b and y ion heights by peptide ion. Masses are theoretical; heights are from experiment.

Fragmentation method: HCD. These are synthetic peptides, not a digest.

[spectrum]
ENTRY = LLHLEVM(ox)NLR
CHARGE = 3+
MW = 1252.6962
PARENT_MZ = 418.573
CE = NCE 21
      m/e      Int.       Ion
  175.119     11.00        y1
  201.627      1.00      y3^2
  227.175      7.00        b2
  275.144     26.00      y4^2
  288.203     17.00        y2
  303.684     13.00      b5^2
  324.679     25.00      y5^2
  353.218     10.00      b6^2
  364.234     18.01        b3
  402.246    100.00        y3
  426.736     20.00      b7^2
  445.742      3.00      y7^2
  477.318      8.00        b4
  483.758      4.00      b8^2
  514.271     25.00      y8^2
  549.281     64.99        y4
  570.813     34.01      y9^2
  606.361     62.01        b5
  648.350     10.00        y5
  705.429     41.99        b6
  777.392      3.00        y6
  852.465      4.00        b7
  890.476      4.00        y7
  966.508      3.00        b8

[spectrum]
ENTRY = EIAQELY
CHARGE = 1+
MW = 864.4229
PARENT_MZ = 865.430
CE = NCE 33
      m/e      Int.       Ion
  182.081     32.01        y1
  243.134    100.00        b2
  295.165     26.00        y2
  314.171     45.00        b3
  442.230     70.02        b4
  571.272     64.01        b5

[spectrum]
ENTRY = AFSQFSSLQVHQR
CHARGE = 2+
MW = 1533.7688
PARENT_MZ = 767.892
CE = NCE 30
      m/e      Int.       Ion
  175.119     10.00        y1
  219.113     31.01        b2
  303.178     20.00        y2
  306.145      8.00        b3
  434.203      6.00        b4
  440.236     35.01        y3
  477.759      4.00      y8^2
  539.305     22.00        y4
  551.294     13.00      y9^2
  581.272      5.00        b5
  615.323      6.00     y10^2
  658.839     28.00     y11^2
  667.363     25.00        y5
  732.373      7.00     y12^2
  780.448     18.99        y6
  867.480     41.99        y7
  954.512    100.00        y8
 1095.547      1.00       b10
 1101.580     73.00        y9
 1229.639     11.00       y10
 1232.606      2.00       b11
 1316.671     21.00       y11

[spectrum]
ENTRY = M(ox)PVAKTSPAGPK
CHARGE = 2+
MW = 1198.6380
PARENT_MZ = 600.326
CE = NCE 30
      m/e      Int.       Ion
  244.166     30.00        y2
  245.095     30.00        b2
  344.164     60.01        b3
  415.201     30.00        b4
  478.282     39.99     y10^2
  526.809     60.01     y11^2
  556.309     30.00        y6
  657.357     79.98        y7
  785.452     60.01        y8
  856.489    100.00        y9
  955.557     30.00       y10
 1052.610     20.00       y11